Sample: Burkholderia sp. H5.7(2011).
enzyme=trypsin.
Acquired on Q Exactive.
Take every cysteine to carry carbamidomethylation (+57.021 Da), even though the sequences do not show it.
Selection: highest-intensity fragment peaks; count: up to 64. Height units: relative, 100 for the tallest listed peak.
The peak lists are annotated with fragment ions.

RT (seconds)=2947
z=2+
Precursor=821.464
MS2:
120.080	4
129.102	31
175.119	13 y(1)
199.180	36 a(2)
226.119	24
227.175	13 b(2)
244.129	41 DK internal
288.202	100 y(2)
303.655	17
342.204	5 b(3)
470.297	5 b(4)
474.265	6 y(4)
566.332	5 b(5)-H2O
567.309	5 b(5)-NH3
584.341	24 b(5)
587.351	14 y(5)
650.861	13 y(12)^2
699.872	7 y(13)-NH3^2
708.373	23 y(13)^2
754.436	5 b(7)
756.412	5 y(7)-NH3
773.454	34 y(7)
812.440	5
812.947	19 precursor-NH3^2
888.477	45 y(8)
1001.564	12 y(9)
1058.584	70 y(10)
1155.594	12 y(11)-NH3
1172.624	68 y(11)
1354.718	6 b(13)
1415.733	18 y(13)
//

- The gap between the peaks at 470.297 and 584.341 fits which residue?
  The gap comes to 114.044. The residue that fits is asparagine (N), residue mass 114.043.

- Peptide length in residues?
  A total of 15 residues.

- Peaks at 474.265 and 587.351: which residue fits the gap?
  Here the gap is 113.086, a match for leucine or isoleucine (L/I) with its residue mass of 113.084.

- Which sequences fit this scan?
  LIDKNGIDSVLADLR
Confidence: secure, 99%
Not ruled out: none close

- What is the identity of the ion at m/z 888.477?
  That's y(8) at m/z 888.477, in other words the last 8 residues (DSVLADLR), charge 1+.